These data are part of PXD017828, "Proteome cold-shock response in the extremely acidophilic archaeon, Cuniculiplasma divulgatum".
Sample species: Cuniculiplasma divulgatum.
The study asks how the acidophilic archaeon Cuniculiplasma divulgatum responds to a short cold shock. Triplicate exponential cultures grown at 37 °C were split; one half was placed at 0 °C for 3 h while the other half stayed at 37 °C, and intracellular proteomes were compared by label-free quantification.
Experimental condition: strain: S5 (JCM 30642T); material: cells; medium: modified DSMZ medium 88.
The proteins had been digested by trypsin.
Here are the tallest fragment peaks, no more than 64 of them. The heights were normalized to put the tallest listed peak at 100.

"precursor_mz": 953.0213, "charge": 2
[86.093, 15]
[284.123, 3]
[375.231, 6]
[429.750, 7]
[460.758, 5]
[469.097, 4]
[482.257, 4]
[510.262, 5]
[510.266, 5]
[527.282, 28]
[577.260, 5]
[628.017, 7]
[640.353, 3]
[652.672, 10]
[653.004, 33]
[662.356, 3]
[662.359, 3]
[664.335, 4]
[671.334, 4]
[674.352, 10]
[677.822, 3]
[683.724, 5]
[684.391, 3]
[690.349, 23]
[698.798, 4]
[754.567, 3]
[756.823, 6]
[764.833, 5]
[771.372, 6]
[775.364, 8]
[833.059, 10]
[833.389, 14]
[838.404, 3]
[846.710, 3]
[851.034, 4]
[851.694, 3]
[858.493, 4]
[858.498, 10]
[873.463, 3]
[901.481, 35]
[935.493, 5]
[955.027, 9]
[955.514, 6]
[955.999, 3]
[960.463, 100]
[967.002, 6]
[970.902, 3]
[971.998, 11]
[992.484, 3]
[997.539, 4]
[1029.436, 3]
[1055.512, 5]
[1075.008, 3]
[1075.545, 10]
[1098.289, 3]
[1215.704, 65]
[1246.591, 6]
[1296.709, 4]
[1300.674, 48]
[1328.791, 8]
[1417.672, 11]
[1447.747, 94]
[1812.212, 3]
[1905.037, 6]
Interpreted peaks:
1215.70  y11+
690.35  b7+
1328.79  y12+
1905.04  precursor+
577.26  b6+
858.49  y8+
662.36  a7+
Rank 1: FGSADVIPFIPVSEVSLK
How sure: low, 60%